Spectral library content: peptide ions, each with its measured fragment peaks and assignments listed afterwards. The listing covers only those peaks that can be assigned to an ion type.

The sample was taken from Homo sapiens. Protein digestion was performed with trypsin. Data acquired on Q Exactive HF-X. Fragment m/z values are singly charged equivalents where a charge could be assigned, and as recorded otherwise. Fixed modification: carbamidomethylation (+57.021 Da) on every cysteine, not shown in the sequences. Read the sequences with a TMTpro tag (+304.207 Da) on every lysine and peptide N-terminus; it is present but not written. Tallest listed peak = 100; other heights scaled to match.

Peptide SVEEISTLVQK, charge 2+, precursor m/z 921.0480
305.214 53 whole tag
392.247 41 b1
451.321 100 y1
491.315 18 b2
562.353 14 y2-NH3
579.380 42 y2
620.359 36 b3
678.449 40 y3
721.407 9 a4
749.402 74 b4
791.533 22 y4
834.493 9 a5
862.486 49 b5
892.582 15 y5
949.517 27 b6
979.613 33 y6
1032.555 37 b7-H2O
1050.565 26 b7
1092.696 11 y7
1145.641 33 b8-H2O
1163.651 24 b8
1262.720 28 b9
1841.094 83 prec
Assignment confidence: 99%

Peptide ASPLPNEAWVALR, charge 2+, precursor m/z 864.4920
158.092 7 y1-NH3
159.092 18 imm W
175.119 45 y1
288.203 8 y2
305.214 41 whole tag
341.145 13 PNE internal
348.256 20 a1
359.241 5 y3
376.252 42 b1
412.183 19 PNEA internal
463.284 29 b2
598.263 8 PNEAW internal
645.426 13 a4
673.422 31 b4
697.332 5 PNEAWV internal
715.426 28 y6
1055.564 41 y9
1084.599 16 b8
1265.702 47 y11
1352.734 33 y12
1727.976 100 prec
Assignment confidence: 99%

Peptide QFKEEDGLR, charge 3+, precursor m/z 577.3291
112.087 5 imm R-NH3
120.081 4 imm F
158.093 11 y1-NH3
175.119 46 y1
305.214 13 whole tag
328.198 4 y3-NH3
345.225 100 y3
405.279 3 a1
433.274 10 b1
443.225 3 y4-NH3
460.252 10 y4
580.345 3 b2
589.296 8 y5
718.339 3 y6
1012.647 4 b3
1297.710 4 y8
1385.758 6 b6
1442.781 8 b7
Assignment confidence: 99%

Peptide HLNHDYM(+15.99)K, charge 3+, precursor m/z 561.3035
110.072 100 imm H
136.076 5 imm Y
221.640 7 b1++
224.114 8 NH-CO internal
252.109 10 NH internal
253.093 18 HD internal
305.214 19 whole tag
335.204 14 b3++
367.136 7 NHD internal
395.221 9 b4-NH3++
403.733 7 b4++
414.279 20 a1
442.274 61 b1
451.320 35 y1
480.220 5 LNHD internal
507.256 5 y5++
527.362 5 a2
534.358 20 y2-CH4SO
555.358 21 b2
641.405 5 a3
669.400 39 b3
697.420 33 y3-CH4SO
761.422 5 y3
812.450 16 y4-CH4SO
904.460 19 b5-NH3
921.487 61 b5
949.503 9 y5-CH4SO
1084.558 4 b6
Assignment confidence: 99%

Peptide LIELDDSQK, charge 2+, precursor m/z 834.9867
305.215 64 whole tag
390.304 35 a1
418.300 100 b1
451.321 71 y1
503.388 5 a2
531.384 44 b2
562.354 5 y2-NH3
579.380 13 y2
632.433 7 a3
660.427 54 b3
666.413 59 y3
773.513 15 b4
781.440 35 y4
888.540 34 b5
896.467 25 y5
1003.566 47 b6
1009.551 23 y6
1090.600 12 b7
1120.579 6 y7-H2O
1138.593 18 y7
1200.640 8 b8-H2O
1218.656 13 b8
1251.680 19 y8
Assignment confidence: 99%

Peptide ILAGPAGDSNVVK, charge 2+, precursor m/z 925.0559
305.214 40 whole tag
341.146 8 PAGD internal
390.304 43 a1
418.299 100 b1
451.320 77 y1
503.388 5 a2
531.383 66 b2
550.389 39 y2
574.425 4 a3
602.421 55 b3
649.457 12 y3
659.442 35 b4
763.501 7 y4
799.539 5 a6
827.531 12 b6
850.533 30 y5
884.553 4 b7
965.559 5 y6
999.581 21 b8
1022.581 14 y7
1190.672 19 y9
1200.655 20 b10
1247.693 30 y10
1299.724 18 b11
1318.729 17 y11
1398.793 11 b12
1431.813 15 y12
1849.103 37 prec
Assignment confidence: 99%